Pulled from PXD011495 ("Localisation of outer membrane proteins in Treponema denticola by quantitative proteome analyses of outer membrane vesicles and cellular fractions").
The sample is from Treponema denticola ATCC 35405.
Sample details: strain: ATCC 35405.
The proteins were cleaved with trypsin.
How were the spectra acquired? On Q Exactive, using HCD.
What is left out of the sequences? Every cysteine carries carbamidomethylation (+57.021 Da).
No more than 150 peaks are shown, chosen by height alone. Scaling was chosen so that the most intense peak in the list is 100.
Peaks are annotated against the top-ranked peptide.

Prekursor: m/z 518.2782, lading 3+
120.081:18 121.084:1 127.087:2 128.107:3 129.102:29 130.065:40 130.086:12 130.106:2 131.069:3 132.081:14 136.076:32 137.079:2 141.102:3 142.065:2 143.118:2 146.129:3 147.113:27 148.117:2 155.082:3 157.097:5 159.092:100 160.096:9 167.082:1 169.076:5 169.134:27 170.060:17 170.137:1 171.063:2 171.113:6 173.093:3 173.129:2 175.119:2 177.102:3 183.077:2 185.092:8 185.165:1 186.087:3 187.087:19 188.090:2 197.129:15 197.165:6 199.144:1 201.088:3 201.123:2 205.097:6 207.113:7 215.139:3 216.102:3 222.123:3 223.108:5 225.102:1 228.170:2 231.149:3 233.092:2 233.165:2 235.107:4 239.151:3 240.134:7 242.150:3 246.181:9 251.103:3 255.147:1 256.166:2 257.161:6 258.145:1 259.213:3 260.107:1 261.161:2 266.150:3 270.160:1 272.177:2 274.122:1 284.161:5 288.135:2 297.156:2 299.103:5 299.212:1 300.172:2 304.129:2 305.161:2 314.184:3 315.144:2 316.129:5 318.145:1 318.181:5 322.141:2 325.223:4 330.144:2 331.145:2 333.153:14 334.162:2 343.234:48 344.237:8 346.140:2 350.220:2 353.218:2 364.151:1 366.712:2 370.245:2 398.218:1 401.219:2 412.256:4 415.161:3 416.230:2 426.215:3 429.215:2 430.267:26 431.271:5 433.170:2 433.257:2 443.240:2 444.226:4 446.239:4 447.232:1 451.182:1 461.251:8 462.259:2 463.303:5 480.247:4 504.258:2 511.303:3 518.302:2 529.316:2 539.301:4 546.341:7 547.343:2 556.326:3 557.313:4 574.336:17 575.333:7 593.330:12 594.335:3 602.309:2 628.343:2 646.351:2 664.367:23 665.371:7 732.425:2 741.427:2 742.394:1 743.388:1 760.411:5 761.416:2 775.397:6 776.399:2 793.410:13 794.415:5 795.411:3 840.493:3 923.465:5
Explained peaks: 120.081 -> b2-H2O(2+), 129.102 -> y1-H2O, 130.086 -> y1-NH3, 130.106 -> y1-H2O iso1, 136.076 -> imm Y, 137.079 -> imm Y iso1, 147.113 -> y1, 148.117 -> y1 iso1, 157.097 -> internal SP-CO, 159.092 -> imm W, 160.096 -> imm W iso1, 167.082 -> internal SP-H2O, 169.134 -> internal PV-CO, 170.137 -> internal PV-CO iso1, 173.093 -> internal EA-CO, 177.102 -> internal GF-CO, 183.077 -> internal EA-H2O, 185.092 -> internal SP, 186.087 -> internal QG, 197.129 -> internal PV, 201.088 -> internal EA, 205.097 -> internal GF, 207.113 -> internal AY-CO, 222.123 -> b4-H2O(2+), 223.108 -> internal YS-CO, 228.170 -> y2-H2O, 233.092 -> internal YS-H2O, 233.165 -> internal FL-CO, 235.107 -> internal AY, 239.151 -> b2-H2O, 240.134 -> b2-NH3, 246.181 -> y2, 251.103 -> internal YS, 257.161 -> b2, 261.161 -> internal FL, 266.150 -> internal SPV-H2O, 272.177 -> internal LW-CO, 284.161 -> internal SPV, 288.135 -> internal WE-CO, 297.156 -> b3-NH3, 300.172 -> internal LW, 304.129 -> internal AYS-H2O, 314.184 -> b3, 316.129 -> internal WE, 318.181 -> internal GFL, 322.141 -> internal AYS, 325.223 -> y3-H2O, 333.153 -> internal QGF, 343.234 -> y3, 344.237 -> y3 iso1, 346.140 -> internal EAY-H2O, 364.151 -> internal EAY, 412.256 -> y4-H2O, 429.215 -> internal LWE, 430.267 -> y4, 431.271 -> y4 iso1, 433.257 -> a4, 443.240 -> b4-H2O, 444.226 -> b4-NH3, 446.239 -> internal QGFL, 451.182 -> internal EAYS, 461.251 -> b4, 504.258 -> internal GFLW, 546.341 -> a5, 547.343 -> a5 iso1, 556.326 -> b5-H2O, 557.313 -> b5-NH3, 574.336 -> b5, 593.330 -> y5, 594.335 -> y5 iso1, 646.351 -> y6-H2O, 664.367 -> y6, 665.371 -> y6 iso1, 732.425 -> a6, 743.388 -> b6-NH3, 760.411 -> b6, 761.416 -> b6 iso1, 775.397 -> y7-H2O, 776.399 -> y7-H2O iso1, 793.410 -> y7, 794.415 -> y7 iso1
Ranking:
  KQGFLWEAYSPVK (prob. 99%)
Elemental formula: C75H109N17O19
Calculated monoisotopic mass: 1551.8086 Da
Precursor error: +2.7 ppm
Intensity explained: 72%
Backbone bonds with an ion: 11 of 12
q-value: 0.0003
Protein match: Mannosylglycerate hydrolase MGH1-like glycoside hydrolase domain-containing protein (TDE_0996, Q73P04)
Protein positions: 349-361
Precursor neutral mass: 1551.813 Da
Another precursor seems to contribute: IGAMALFGEK, charge 2, m/z 518.78; its peaks: 171.113 -> b2, 242.150 -> b3, 480.247 -> y4, 795.411 -> y7, 923.465 -> y9